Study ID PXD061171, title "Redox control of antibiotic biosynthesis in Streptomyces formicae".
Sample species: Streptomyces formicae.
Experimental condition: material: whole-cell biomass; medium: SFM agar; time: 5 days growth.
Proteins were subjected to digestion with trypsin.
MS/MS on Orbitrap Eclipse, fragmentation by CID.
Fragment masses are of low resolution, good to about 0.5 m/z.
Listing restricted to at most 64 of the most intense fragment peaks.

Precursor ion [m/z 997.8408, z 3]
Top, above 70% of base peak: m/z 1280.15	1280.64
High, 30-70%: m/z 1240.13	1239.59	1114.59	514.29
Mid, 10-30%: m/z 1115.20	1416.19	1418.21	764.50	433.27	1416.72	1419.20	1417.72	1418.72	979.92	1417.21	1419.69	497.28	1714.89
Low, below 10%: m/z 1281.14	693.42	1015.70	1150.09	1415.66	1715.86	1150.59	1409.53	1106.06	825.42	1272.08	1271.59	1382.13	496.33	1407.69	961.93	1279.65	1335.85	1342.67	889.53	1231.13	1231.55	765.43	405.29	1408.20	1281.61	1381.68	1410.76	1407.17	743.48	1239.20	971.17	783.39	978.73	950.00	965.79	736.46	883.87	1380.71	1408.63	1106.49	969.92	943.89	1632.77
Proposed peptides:
- [+304.2071]-QPYAPPQQQPQQPGPRPYDQGPGR (probable)
Chemical formula: C126[13C]7H200N38[15N]2O39
Calculated monoisotopic mass: 2990.5072 Da
Backbone bonds with an ion: 7 of 23
Protein's organism: Streptomyces formicae
Fragment matches: a1 (405.29), b1 (433.27), y5-H2O (496.33), y5-NH3 (497.28), y5 (514.29), b3 (693.42), a4 (736.46), b4 (764.50), b4 13C (765.43), y15++ (825.42), y20++ (1114.59), y21++ (1150.09), b19++ (1239.59), y23++ (1280.15), b9 (1342.67), b22++ (1380.71), y13-NH3 (1407.69), b23++ (1409.53), y15-NH3 (1632.77)